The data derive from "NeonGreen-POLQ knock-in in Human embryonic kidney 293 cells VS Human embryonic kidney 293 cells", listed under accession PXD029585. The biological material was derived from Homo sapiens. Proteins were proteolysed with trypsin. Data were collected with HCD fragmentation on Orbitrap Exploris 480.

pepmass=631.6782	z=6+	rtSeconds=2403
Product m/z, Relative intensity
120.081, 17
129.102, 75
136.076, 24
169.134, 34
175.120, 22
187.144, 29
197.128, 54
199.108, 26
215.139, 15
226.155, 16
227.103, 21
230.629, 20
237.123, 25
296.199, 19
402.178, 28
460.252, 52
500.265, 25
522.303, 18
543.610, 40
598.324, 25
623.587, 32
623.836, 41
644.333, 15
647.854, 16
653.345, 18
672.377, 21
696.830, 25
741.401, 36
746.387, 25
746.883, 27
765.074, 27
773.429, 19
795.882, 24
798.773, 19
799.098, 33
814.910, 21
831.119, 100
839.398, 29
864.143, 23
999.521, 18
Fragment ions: 175.120 y1 | 460.252 y4 | 230.629 y4++ | 741.401 y20+++ | 765.074 y21+++ | 798.773 y22+++ | 831.119 y23+++ | 864.143 y24+++ | 672.377 b6 | 773.429 b7 | 999.521 b9 | 500.265 b9++ | 598.324 b11++ | 647.854 b12++ | 296.199 PVV internal
Top hit: NRSSVKTPEPVVPTAPELRPSTSTDRPVTPKPTSR
Assignment confidence: 0.90
Modified residues: none; Chemical formula: C162H274N50O54; Calculated monoisotopic mass: 3784.0231 Da; Intensity explained: 38%; Observed mass: 3784.026 Da; Stretches of unproven order: N1-K6, P8-E9, P10-V11, P16-K31, P32-S34